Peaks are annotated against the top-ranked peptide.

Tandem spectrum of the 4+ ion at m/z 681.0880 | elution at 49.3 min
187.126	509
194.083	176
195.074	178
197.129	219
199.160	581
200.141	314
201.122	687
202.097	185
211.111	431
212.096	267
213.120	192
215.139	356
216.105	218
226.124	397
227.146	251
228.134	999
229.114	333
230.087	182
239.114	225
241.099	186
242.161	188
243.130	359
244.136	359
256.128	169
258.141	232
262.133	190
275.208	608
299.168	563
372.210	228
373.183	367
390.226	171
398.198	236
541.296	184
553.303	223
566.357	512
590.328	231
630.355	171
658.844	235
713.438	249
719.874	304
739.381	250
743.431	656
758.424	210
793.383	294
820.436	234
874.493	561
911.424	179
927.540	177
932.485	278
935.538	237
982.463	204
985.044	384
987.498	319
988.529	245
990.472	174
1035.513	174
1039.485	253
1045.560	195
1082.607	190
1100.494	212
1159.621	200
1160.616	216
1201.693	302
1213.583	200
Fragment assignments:
  275.208 y2 +KK
  553.303 y4 +YD
  739.381 y5 +W
  982.463 y7 +QD
  228.134 b2 +VQ
  299.168 b3 +A
  541.296 b5 +LE
  211.111 b2-NH3
  200.141 a2
Ranking:
1. VQALEEANNDLENK[Carboxymethyl]IQDWYDKK | 0.35
Observed mass: 2720.323 Da

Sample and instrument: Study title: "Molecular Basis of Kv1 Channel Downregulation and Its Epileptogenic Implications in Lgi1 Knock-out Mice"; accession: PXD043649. Sample species: Mus musculus. The sample: extract: anti-Kv1.2 immunoprecipitate (CHAPS-solubilised). The digestion used trypsin. Instrument: Q Exactive.